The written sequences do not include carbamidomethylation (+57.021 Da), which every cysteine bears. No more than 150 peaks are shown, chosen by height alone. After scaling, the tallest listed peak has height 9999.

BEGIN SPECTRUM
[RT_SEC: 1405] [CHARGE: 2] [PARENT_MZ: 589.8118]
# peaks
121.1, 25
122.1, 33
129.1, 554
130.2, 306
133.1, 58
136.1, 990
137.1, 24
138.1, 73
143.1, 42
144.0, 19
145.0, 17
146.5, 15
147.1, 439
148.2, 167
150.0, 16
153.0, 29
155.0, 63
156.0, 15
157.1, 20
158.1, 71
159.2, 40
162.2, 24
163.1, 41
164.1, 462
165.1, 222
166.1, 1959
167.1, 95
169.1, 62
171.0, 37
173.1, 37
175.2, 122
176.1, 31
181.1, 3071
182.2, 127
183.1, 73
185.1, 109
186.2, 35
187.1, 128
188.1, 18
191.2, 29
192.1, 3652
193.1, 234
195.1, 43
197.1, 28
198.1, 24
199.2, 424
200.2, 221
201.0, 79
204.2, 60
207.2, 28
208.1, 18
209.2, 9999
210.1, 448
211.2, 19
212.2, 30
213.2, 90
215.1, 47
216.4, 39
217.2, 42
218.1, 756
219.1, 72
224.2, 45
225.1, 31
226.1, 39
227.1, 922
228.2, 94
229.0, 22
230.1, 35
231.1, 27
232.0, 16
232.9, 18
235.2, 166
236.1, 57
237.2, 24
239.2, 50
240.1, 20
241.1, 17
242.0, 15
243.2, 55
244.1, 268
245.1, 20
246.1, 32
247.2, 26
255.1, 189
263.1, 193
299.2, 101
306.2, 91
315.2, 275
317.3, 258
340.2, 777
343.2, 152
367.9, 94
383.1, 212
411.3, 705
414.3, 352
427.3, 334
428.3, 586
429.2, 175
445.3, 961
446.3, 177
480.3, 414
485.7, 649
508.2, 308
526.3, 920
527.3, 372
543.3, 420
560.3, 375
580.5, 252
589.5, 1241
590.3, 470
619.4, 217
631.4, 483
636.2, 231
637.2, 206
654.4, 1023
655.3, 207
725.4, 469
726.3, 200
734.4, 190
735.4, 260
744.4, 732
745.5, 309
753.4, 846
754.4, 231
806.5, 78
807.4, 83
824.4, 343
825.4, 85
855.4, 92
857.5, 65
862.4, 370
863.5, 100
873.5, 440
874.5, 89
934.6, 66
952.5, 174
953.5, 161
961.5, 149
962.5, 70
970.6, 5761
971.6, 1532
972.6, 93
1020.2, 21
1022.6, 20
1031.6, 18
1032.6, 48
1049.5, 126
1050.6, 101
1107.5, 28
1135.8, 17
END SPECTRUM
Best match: AHPELADQVAK
Confidence: 99%
Lower-ranked matches: none in contention
Modifications: none
Formula: C51H83N15O17
Mass error: -0.1 ppm
Source protein: Ribose-phosphate pyrophosphokinase (prs, I7FK71)
Protein's organism: Mycolicibacterium smegmatis
Stretches of unproven order: A1-H2
Fragment ions:
m/z 209.2: b2
m/z 970.6: y9
m/z 181.1: a2
m/z 971.6: y9 isotope
m/z 445.3: y4
m/z 218.1: y2
m/z 744.4: y7
m/z 129.1: y1-H2O
m/z 631.4: y6
m/z 873.5: y8
m/z 147.1: y1
m/z 543.3: y5-NH3
m/z 560.3: y5
m/z 862.4: b8
m/z 427.3: y4-H2O
m/z 745.5: y7 isotope
m/z 317.3: y3
m/z 619.4: b6
m/z 446.3: y4 isotope
m/z 863.5: b8 isotope
m/z 874.5: y8 isotope

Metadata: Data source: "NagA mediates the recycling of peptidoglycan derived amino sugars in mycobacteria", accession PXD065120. The material is from Mycolicibacterium smegmatis. Recorded for this sample: material: whole cells; medium: Middlebrook 7H9; time: mid-exponential phase (OD600 0.8); genotype: nagA deletion mutant. The proteins were cleaved with trypsin. Data acquired on Orbitrap Fusion. Low-resolution MS/MS; allow 0.5 m/z on fragment masses.